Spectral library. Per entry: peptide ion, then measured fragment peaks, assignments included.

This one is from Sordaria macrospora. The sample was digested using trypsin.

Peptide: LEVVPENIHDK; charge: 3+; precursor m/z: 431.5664
moz=101.07 | ab=0.02
moz=102.06 | ab=0.05 | ion=imm E
moz=110.07 | ab=0.08 | ion=imm H
moz=120.08 | ab=0.14
moz=129.10 | ab=0.14 | ion=y1-18
moz=130.09 | ab=0.04 | ion=y1-17
moz=136.08 | ab=0.07
moz=147.11 | ab=0.06 | ion=y1
moz=157.13 | ab=0.02
moz=159.09 | ab=0.05
moz=166.09 | ab=0.07
moz=171.15 | ab=0.20 | ion=VV-28 internal
moz=175.12 | ab=0.02
moz=183.11 | ab=0.02
moz=183.15 | ab=0.03
moz=197.13 | ab=0.03 | ion=VP internal
moz=199.11 | ab=0.04 | ion=PE-28 internal
moz=199.14 | ab=0.06 | ion=VV internal
moz=201.12 | ab=0.08 | ion=EV-28 internal
moz=211.11 | ab=0.02 | ion=EV-18 internal
moz=211.14 | ab=0.01
moz=213.09 | ab=0.02
moz=215.14 | ab=0.30 | ion=a2
moz=227.10 | ab=0.05 | ion=PE internal
moz=229.12 | ab=0.11 | ion=EV internal
moz=240.13 | ab=0.01
moz=243.13 | ab=0.22 | ion=b2
moz=253.09 | ab=0.03 | ion=HD internal
moz=262.14 | ab=0.04 | ion=y2
moz=282.19 | ab=0.05
moz=315.14 | ab=0.02
moz=341.15 | ab=0.05 | ion=PEN internal
moz=342.20 | ab=0.04 | ion=b3
moz=345.17 | ab=0.02
moz=368.17 | ab=0.01
moz=381.19 | ab=0.01 | ion=y3-18
moz=386.20 | ab=0.02
moz=388.26 | ab=0.01
moz=389.23 | ab=0.02
moz=396.69 | ab=0.02
moz=397.74 | ab=0.01
moz=399.20 | ab=0.10 | ion=y3
moz=408.70 | ab=0.01
moz=426.24 | ab=0.02
moz=439.26 | ab=0.03
moz=453.26 | ab=0.08
moz=454.23 | ab=0.02 | ion=PENI internal
moz=454.31 | ab=0.03
moz=455.76 | ab=0.02
moz=464.25 | ab=0.01
moz=476.25 | ab=0.03 | ion=y8^2+
moz=499.29 | ab=0.01
moz=504.73 | ab=0.01
moz=512.28 | ab=0.03 | ion=y4
moz=563.29 | ab=0.03
moz=591.28 | ab=0.04
moz=591.37 | ab=0.06
moz=598.37 | ab=0.02
moz=609.28 | ab=0.01
moz=626.33 | ab=0.11 | ion=y5
moz=663.34 | ab=0.02
moz=678.38 | ab=0.02
moz=688.30 | ab=0.01
moz=702.39 | ab=0.01
moz=706.31 | ab=0.07 | ion=PENIHD internal
moz=724.32 | ab=0.03
moz=737.35 | ab=0.03 | ion=y6-18
moz=749.43 | ab=0.01
moz=755.37 | ab=0.07 | ion=y6
moz=834.40 | ab=0.06 | ion=y7-18
moz=852.42 | ab=1.00 | ion=y7
moz=951.48 | ab=0.02
moz=1160.59 | ab=0.01
Conf.: 99%

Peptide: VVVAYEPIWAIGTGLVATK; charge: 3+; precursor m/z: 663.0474
moz=147.11 | ab=0.07 | ion=y1
moz=157.13 | ab=0.04
moz=159.09 | ab=0.60 | ion=imm W
moz=171.11 | ab=0.05 | ion=VA internal
moz=171.15 | ab=0.57 | ion=a2
moz=183.15 | ab=0.13 | ion=PI-28 internal
moz=187.09 | ab=0.05
moz=199.14 | ab=0.50 | ion=b2
moz=207.11 | ab=0.04 | ion=AY-28 internal
moz=211.14 | ab=0.07 | ion=PI internal
moz=230.13 | ab=0.04 | ion=WA-28 internal
moz=235.11 | ab=0.06 | ion=AY internal
moz=248.16 | ab=0.09 | ion=y2
moz=253.19 | ab=0.02
moz=258.12 | ab=0.07 | ion=WA internal
moz=265.11 | ab=0.02
moz=270.18 | ab=0.07 | ion=VVA internal
moz=293.11 | ab=0.03 | ion=YE internal
moz=294.87 | ab=0.02
moz=298.21 | ab=0.15 | ion=b3
moz=301.19 | ab=0.03 | ion=y3-18
moz=319.20 | ab=0.16 | ion=y3
moz=329.18 | ab=0.02 | ion=IGTG internal
moz=334.18 | ab=0.07 | ion=VAY internal
moz=364.15 | ab=0.03 | ion=AYE internal
moz=369.25 | ab=0.09 | ion=b4
moz=390.17 | ab=0.03 | ion=YEP internal
moz=397.22 | ab=0.08 | ion=PIW internal
moz=400.26 | ab=0.02 | ion=y4-18
moz=410.24 | ab=0.02
moz=418.26 | ab=0.13 | ion=y4
moz=421.26 | ab=0.02 | ion=y9-18^2+
moz=433.24 | ab=0.03 | ion=VVAY internal
moz=451.35 | ab=0.02
moz=463.22 | ab=0.10 | ion=VAYE internal
moz=468.26 | ab=0.14 | ion=PIWA internal
moz=481.27 | ab=0.02
moz=489.19 | ab=0.02
moz=498.29 | ab=0.02
moz=531.35 | ab=0.02 | ion=y5
moz=532.31 | ab=0.04 | ion=b5
moz=539.50 | ab=0.02
moz=562.28 | ab=0.16
moz=567.32 | ab=0.03
moz=582.32 | ab=0.03
moz=588.37 | ab=0.20 | ion=y6
moz=661.35 | ab=0.21 | ion=b6
moz=673.35 | ab=0.02
moz=689.42 | ab=0.21 | ion=y7
moz=728.43 | ab=0.14
moz=746.44 | ab=1.00 | ion=y8
moz=759.41 | ab=0.03
moz=760.37 | ab=0.02
moz=841.51 | ab=0.06 | ion=y9-18
moz=859.53 | ab=0.42 | ion=y9
moz=861.49 | ab=0.02
moz=871.49 | ab=0.20 | ion=b8
moz=912.55 | ab=0.03 | ion=y10-18
moz=930.56 | ab=0.23 | ion=y10
moz=1030.52 | ab=0.02
moz=1057.57 | ab=0.02 | ion=b9
moz=1065.34 | ab=0.02
moz=1098.62 | ab=0.04 | ion=y11-18
moz=1099.61 | ab=0.02 | ion=y11-17
moz=1116.63 | ab=0.26 | ion=y11
moz=1309.74 | ab=0.04 | ion=y13-17
moz=1327.77 | ab=0.12
moz=1618.05 | ab=0.03
Conf.: 99%

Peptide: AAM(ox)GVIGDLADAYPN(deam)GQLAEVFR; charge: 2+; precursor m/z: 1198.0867
moz=175.12 | ab=0.06 | ion=y1
moz=179.96 | ab=0.01
moz=198.04 | ab=0.01
moz=204.09 | ab=0.03
moz=205.06 | ab=0.03 | ion=M(ox)G internal
moz=211.27 | ab=0.01
moz=222.09 | ab=0.01
moz=276.10 | ab=0.01
moz=276.14 | ab=0.04
moz=290.12 | ab=0.02 | ion=b3
moz=299.17 | ab=0.01 | ion=GQL internal
moz=301.79 | ab=0.05
moz=304.10 | ab=0.02
moz=304.13 | ab=0.09 | ion=M(ox)GV internal
moz=322.19 | ab=0.04 | ion=y2
moz=322.51 | ab=0.01
moz=330.15 | ab=0.01
moz=344.16 | ab=0.02
moz=347.13 | ab=0.13 | ion=b4
moz=354.21 | ab=0.03
moz=375.17 | ab=0.02
moz=382.21 | ab=0.08 | ion=b5-64
moz=401.18 | ab=0.02
moz=418.21 | ab=0.21 | ion=a5
moz=421.25 | ab=0.06 | ion=y3
moz=446.20 | ab=0.30 | ion=b5
moz=495.29 | ab=0.08 | ion=b6-64
moz=513.90 | ab=0.01
moz=531.30 | ab=0.04
moz=550.30 | ab=0.02 | ion=y4
moz=559.29 | ab=0.12 | ion=b6
moz=586.30 | ab=0.02
moz=621.33 | ab=0.04 | ion=y5
moz=656.32 | ab=0.01
moz=713.33 | ab=0.03 | ion=b8-18
moz=731.34 | ab=0.03 | ion=b8
moz=734.42 | ab=0.04 | ion=y6
moz=780.42 | ab=0.03 | ion=b9-64
moz=826.43 | ab=0.03 | ion=b9-18
moz=827.41 | ab=0.02
moz=844.42 | ab=0.03 | ion=b9
moz=919.50 | ab=0.43 | ion=y8
moz=1101.50 | ab=0.04
moz=1131.58 | ab=1.00 | ion=y10
moz=1200.57 | ab=0.02
moz=1294.64 | ab=0.26 | ion=y11
moz=1365.67 | ab=0.20 | ion=y12
moz=1366.69 | ab=0.26
moz=1480.72 | ab=0.14 | ion=y13
moz=1481.70 | ab=0.24
moz=1536.73 | ab=0.02
moz=1551.74 | ab=0.28 | ion=y14
moz=1664.79 | ab=0.05
moz=1665.84 | ab=0.17
moz=1780.81 | ab=0.11
moz=1835.92 | ab=0.13
moz=1836.87 | ab=0.43 | ion=y17
moz=1948.94 | ab=0.03
moz=1949.97 | ab=0.29 | ion=y18
Conf.: 99%

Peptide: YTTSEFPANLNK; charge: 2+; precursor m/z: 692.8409
moz=102.05 | ab=0.03 | ion=imm E
moz=110.07 | ab=0.02
moz=119.05 | ab=0.02
moz=120.08 | ab=0.06 | ion=imm F
moz=126.06 | ab=0.02
moz=126.47 | ab=0.02
moz=129.10 | ab=0.18 | ion=y1-18
moz=130.07 | ab=0.03
moz=130.09 | ab=0.07 | ion=y1-17
moz=131.12 | ab=0.02
moz=136.08 | ab=0.52 | ion=imm Y
moz=141.10 | ab=0.02 | ion=PA-28 internal
moz=143.08 | ab=0.02
moz=147.08 | ab=0.02
moz=147.11 | ab=0.10 | ion=y1
moz=154.05 | ab=0.05
moz=159.09 | ab=0.07
moz=161.09 | ab=0.03 | ion=TS-28 internal
moz=169.10 | ab=0.03 | ion=PA internal
moz=171.08 | ab=0.12 | ion=TS-18 internal
moz=185.09 | ab=0.07 | ion=TT-18 internal
moz=189.09 | ab=0.30 | ion=TS internal
moz=192.10 | ab=0.41
moz=197.13 | ab=0.02
moz=197.71 | ab=0.04
moz=199.07 | ab=0.03 | ion=SE-18 internal
moz=200.14 | ab=0.02 | ion=NL-28 internal
moz=202.09 | ab=0.02
moz=203.10 | ab=0.02 | ion=TT internal
moz=215.14 | ab=0.08
moz=217.08 | ab=0.66 | ion=SE internal
moz=225.12 | ab=0.03
moz=228.13 | ab=0.02 | ion=NL internal
moz=230.08 | ab=0.03
moz=234.15 | ab=0.04
moz=237.12 | ab=0.48 | ion=a2
moz=243.13 | ab=0.18
moz=247.11 | ab=0.24 | ion=b2-18
moz=254.11 | ab=0.03
moz=261.16 | ab=0.15 | ion=y2
moz=265.12 | ab=0.24 | ion=b2
moz=272.12 | ab=0.03
moz=282.11 | ab=0.02
moz=283.14 | ab=0.18 | ion=PAN internal
moz=300.12 | ab=0.16 | ion=TSE-18 internal
moz=318.13 | ab=0.06 | ion=TSE internal
moz=330.16 | ab=0.09
moz=339.13 | ab=0.02
moz=346.13 | ab=0.03
moz=348.15 | ab=0.15 | ion=b3-18
moz=364.15 | ab=0.03 | ion=SEF internal
moz=368.23 | ab=0.05
moz=374.24 | ab=0.07 | ion=y3
moz=383.16 | ab=0.03
moz=396.22 | ab=0.09 | ion=PANL internal
moz=401.17 | ab=0.02
moz=419.18 | ab=0.03
moz=435.19 | ab=0.02 | ion=b4-18
moz=437.21 | ab=0.02
moz=448.18 | ab=0.04
moz=451.23 | ab=0.04
moz=459.21 | ab=0.03
moz=488.28 | ab=0.08 | ion=y4
moz=511.25 | ab=0.07
moz=512.22 | ab=0.02
moz=519.21 | ab=0.02
moz=535.25 | ab=0.07
moz=537.23 | ab=0.02
moz=546.22 | ab=0.03
moz=559.32 | ab=0.06 | ion=y5
moz=564.23 | ab=0.04 | ion=b5-18
moz=581.28 | ab=0.02
moz=599.25 | ab=0.19
moz=629.36 | ab=0.17
moz=638.36 | ab=0.02
moz=639.35 | ab=0.11 | ion=y6-17
moz=650.33 | ab=0.04
moz=656.37 | ab=1.00 | ion=y6
moz=698.32 | ab=0.12
moz=714.32 | ab=0.04
moz=715.32 | ab=0.07
moz=762.32 | ab=0.16
moz=803.44 | ab=0.58 | ion=y7
moz=830.33 | ab=0.02
moz=834.48 | ab=0.02
moz=861.37 | ab=0.06
moz=862.38 | ab=0.16
moz=914.48 | ab=0.03 | ion=y8-18
moz=925.38 | ab=0.19
moz=932.48 | ab=0.15 | ion=y8
moz=947.94 | ab=0.02
moz=973.41 | ab=0.02
moz=991.42 | ab=0.11
moz=1019.52 | ab=0.31 | ion=y9
moz=1037.39 | ab=0.03
moz=1055.42 | ab=0.05
moz=1104.51 | ab=0.04
moz=1120.56 | ab=0.41 | ion=y10
moz=1168.52 | ab=0.07
moz=1221.61 | ab=0.03 | ion=y11
Conf.: 99%

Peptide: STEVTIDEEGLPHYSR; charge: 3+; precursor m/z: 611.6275
moz=126.47 | ab=0.02
moz=126.48 | ab=0.02
moz=136.08 | ab=0.04 | ion=imm Y
moz=143.08 | ab=0.11
moz=161.09 | ab=0.13 | ion=a2
moz=171.08 | ab=0.29 | ion=b2-18
moz=173.13 | ab=0.02 | ion=VT-28 internal
moz=175.12 | ab=0.03 | ion=y1
moz=183.11 | ab=0.06 | ion=VT-18 internal
moz=187.14 | ab=0.26 | ion=TI-28 internal
moz=189.09 | ab=0.12 | ion=b2
moz=197.20 | ab=0.04
moz=201.12 | ab=0.15 | ion=VT internal
moz=207.12 | ab=0.01 | ion=PH-28 internal
moz=211.11 | ab=0.02 | ion=EV-18 internal
moz=213.09 | ab=0.01 | ion=TE-18 internal
moz=215.14 | ab=0.05 | ion=TI internal
moz=217.08 | ab=0.02 | ion=DE-28 internal
moz=229.12 | ab=0.06 | ion=EV internal
moz=231.10 | ab=0.02 | ion=TE internal
moz=235.12 | ab=0.02 | ion=PH internal
moz=241.08 | ab=0.01 | ion=EE-18 internal
moz=245.08 | ab=0.09 | ion=DE internal
moz=259.09 | ab=0.01 | ion=EE internal
moz=262.15 | ab=0.07 | ion=y2
moz=272.12 | ab=0.02
moz=294.14 | ab=0.01
moz=300.12 | ab=0.29 | ion=b3-18
moz=301.82 | ab=0.07
moz=312.15 | ab=0.07
moz=318.13 | ab=0.14 | ion=b3
moz=330.17 | ab=0.16 | ion=y5^2+
moz=374.12 | ab=0.04 | ion=DEE internal
moz=389.20 | ab=0.01 | ion=a4
moz=399.18 | ab=0.01 | ion=b4-18
moz=417.20 | ab=0.02 | ion=b4
moz=422.95 | ab=0.01
moz=425.21 | ab=0.13 | ion=y3
moz=427.76 | ab=0.02
moz=431.14 | ab=0.05 | ion=DEEG internal
moz=482.23 | ab=0.02
moz=500.23 | ab=0.02 | ion=b5-18
moz=501.22 | ab=0.01
moz=516.23 | ab=0.02
moz=537.27 | ab=0.01
moz=544.23 | ab=0.02
moz=562.27 | ab=0.07 | ion=y4
moz=590.70 | ab=0.02
moz=593.26 | ab=0.01 | ion=y10-17^2+
moz=601.77 | ab=0.02 | ion=y10^2+
moz=602.28 | ab=0.05
moz=627.26 | ab=0.02
moz=642.30 | ab=0.02 | ion=y5-17
moz=645.27 | ab=0.01
moz=658.31 | ab=0.02
moz=658.82 | ab=0.02
moz=659.32 | ab=1.00 | ion=y5
moz=661.32 | ab=0.01
moz=709.34 | ab=0.06
moz=772.41 | ab=0.04 | ion=y6
moz=829.43 | ab=0.28 | ion=y7
moz=831.42 | ab=0.02
moz=854.51 | ab=0.01
moz=896.42 | ab=0.02
moz=958.48 | ab=0.13 | ion=y8
moz=984.46 | ab=0.01
moz=1070.51 | ab=0.02
moz=1087.52 | ab=0.14 | ion=y9
moz=1185.53 | ab=0.02
moz=1186.49 | ab=0.02
moz=1202.54 | ab=0.28 | ion=y10
moz=1315.61 | ab=0.04 | ion=y11
moz=1417.68 | ab=0.02
Conf.: 99%

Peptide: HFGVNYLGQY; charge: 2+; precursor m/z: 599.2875
moz=82.78 | ab=0.01
moz=84.04 | ab=0.08 | ion=imm Q-17
moz=84.08 | ab=0.02
moz=86.10 | ab=0.54 | ion=imm L/I
moz=87.06 | ab=0.02 | ion=imm N
moz=88.04 | ab=0.04
moz=89.01 | ab=0.01
moz=91.05 | ab=0.02
moz=100.63 | ab=0.01
moz=101.07 | ab=0.11 | ion=imm Q
moz=110.07 | ab=0.13 | ion=imm H
moz=113.07 | ab=0.01
moz=120.08 | ab=0.38 | ion=imm F
moz=124.36 | ab=0.01
moz=126.46 | ab=0.02
moz=126.48 | ab=0.02
moz=129.07 | ab=0.04
moz=129.10 | ab=0.02
moz=133.30 | ab=0.01
moz=136.08 | ab=0.51 | ion=imm Y
moz=141.07 | ab=0.10
moz=147.11 | ab=0.02
moz=149.28 | ab=0.01
moz=158.09 | ab=0.28 | ion=GQ-28 internal
moz=165.05 | ab=0.15
moz=169.06 | ab=0.13
moz=171.11 | ab=0.03 | ion=LG internal
moz=175.12 | ab=0.01
moz=182.08 | ab=0.33 | ion=y1
moz=186.09 | ab=0.56 | ion=GQ internal
moz=188.14 | ab=0.01
moz=191.12 | ab=0.02
moz=214.61 | ab=0.01
moz=233.09 | ab=0.01
moz=247.11 | ab=0.07
moz=257.14 | ab=0.07 | ion=a2
moz=267.15 | ab=0.07
moz=274.12 | ab=0.05
moz=278.11 | ab=0.01
moz=285.13 | ab=0.11 | ion=b2
moz=288.13 | ab=0.01
moz=292.13 | ab=0.14 | ion=y2-18
moz=293.11 | ab=0.37 | ion=y2-17
moz=299.17 | ab=0.02 | ion=LGQ internal
moz=301.79 | ab=0.04
moz=304.13 | ab=0.01
moz=310.14 | ab=0.05 | ion=y2
moz=315.14 | ab=0.03
moz=316.13 | ab=0.05
moz=319.20 | ab=0.01
moz=324.15 | ab=0.02 | ion=b3-18
moz=332.12 | ab=0.01
moz=333.11 | ab=0.06
moz=333.15 | ab=0.19
moz=342.15 | ab=0.04 | ion=b3
moz=350.13 | ab=0.16 | ion=y3-17
moz=359.67 | ab=0.03 | ion=b6^2+
moz=367.16 | ab=0.02 | ion=y3
moz=385.22 | ab=0.02
moz=413.23 | ab=0.03 | ion=a4
moz=433.24 | ab=0.06
moz=441.22 | ab=0.13 | ion=b4
moz=500.25 | ab=0.13
moz=538.24 | ab=0.02 | ion=b5-17
moz=547.28 | ab=0.03
moz=555.27 | ab=0.40 | ion=b5
moz=571.32 | ab=0.05
moz=581.27 | ab=0.05
moz=603.35 | ab=0.10
moz=673.31 | ab=0.02
moz=690.34 | ab=0.17 | ion=a6
moz=700.33 | ab=0.02
moz=701.31 | ab=0.07 | ion=b6-17
moz=718.33 | ab=1.00 | ion=b6
moz=719.33 | ab=0.03
moz=732.34 | ab=0.02
moz=756.37 | ab=0.02
moz=786.39 | ab=0.05
moz=803.42 | ab=0.13 | ion=a7
moz=814.37 | ab=0.02
moz=819.84 | ab=0.02
moz=830.42 | ab=0.02
moz=831.41 | ab=0.23 | ion=b7
moz=847.40 | ab=0.02
moz=860.44 | ab=0.03 | ion=a8
moz=865.44 | ab=0.32
moz=888.43 | ab=0.12 | ion=b8
moz=905.46 | ab=0.03
moz=999.46 | ab=0.02 | ion=b9-17
moz=1012.50 | ab=0.10
moz=1016.49 | ab=0.04 | ion=b9
moz=1232.95 | ab=0.02
Conf.: 99%